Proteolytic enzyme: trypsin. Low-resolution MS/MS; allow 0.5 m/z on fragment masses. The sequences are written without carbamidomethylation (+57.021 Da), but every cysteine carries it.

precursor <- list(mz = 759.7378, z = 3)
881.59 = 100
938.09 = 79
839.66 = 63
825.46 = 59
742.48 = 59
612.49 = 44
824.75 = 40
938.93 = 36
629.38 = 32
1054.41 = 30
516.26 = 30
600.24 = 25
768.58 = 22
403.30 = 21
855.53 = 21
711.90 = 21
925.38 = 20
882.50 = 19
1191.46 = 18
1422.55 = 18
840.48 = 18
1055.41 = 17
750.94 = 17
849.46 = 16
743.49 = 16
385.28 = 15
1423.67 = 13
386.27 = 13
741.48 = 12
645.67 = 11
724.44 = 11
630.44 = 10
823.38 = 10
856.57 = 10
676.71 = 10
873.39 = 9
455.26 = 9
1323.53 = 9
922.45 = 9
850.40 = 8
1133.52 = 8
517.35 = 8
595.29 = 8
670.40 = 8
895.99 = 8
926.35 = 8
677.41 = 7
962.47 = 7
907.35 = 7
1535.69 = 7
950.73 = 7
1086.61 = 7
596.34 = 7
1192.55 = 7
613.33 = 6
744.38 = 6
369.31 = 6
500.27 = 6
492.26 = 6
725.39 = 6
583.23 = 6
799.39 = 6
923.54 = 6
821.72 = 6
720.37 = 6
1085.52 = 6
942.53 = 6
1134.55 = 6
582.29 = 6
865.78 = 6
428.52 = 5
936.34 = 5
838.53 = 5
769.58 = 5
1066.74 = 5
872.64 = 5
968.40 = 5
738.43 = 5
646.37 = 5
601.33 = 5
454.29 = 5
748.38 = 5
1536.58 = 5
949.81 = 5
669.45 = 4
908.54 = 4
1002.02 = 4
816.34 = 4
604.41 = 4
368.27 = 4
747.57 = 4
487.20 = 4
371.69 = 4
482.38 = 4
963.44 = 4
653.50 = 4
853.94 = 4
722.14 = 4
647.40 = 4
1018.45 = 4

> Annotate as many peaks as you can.
y6 2+ 371.69, y3-H2O 385.28, y3 403.30, b5 487.20, y4 516.26, y4 M+1 517.35, b6-H2O 582.29, b6-NH3 583.23, b6 600.24, b6 M+1 601.33, y11 2+ 612.49, y5 629.38, y5 M+1 630.44, y12 2+ 676.71, b14 2+ 711.90, y6-H2O or y13-H2O 2+ 724.44, y6 742.48, y6 M+1 743.49, b15 2+ 768.58, b16 2+ 824.75, y7-NH3 838.53, y15 2+ 839.66, y7 855.53, y7 M+1 856.57, b17 2+ 881.59, y16 2+ 895.99, b9-H2O 907.35, b9-H2O M+1 908.54, b9 925.38, b9 M+1 926.35, b18 2+ 938.09, b19 2+ 1002.02, b10 1054.41, b10 M+1 1055.41, b11-H2O 1133.52, b11-H2O M+1 1134.55, b12-NH3 1191.46, b12-NH3 M+1 1192.55, b13 1323.53, b14 1422.55, b14 M+1 1423.67, b15 1535.69, b15 M+1 1536.58

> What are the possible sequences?
  GEGDQLPDIEPGDVIIILQQK [99%]

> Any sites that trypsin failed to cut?
None were missed.

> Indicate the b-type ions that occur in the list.
b5, b6, b9, b10, b13, b14, b15, b16, b17, b18 and b19.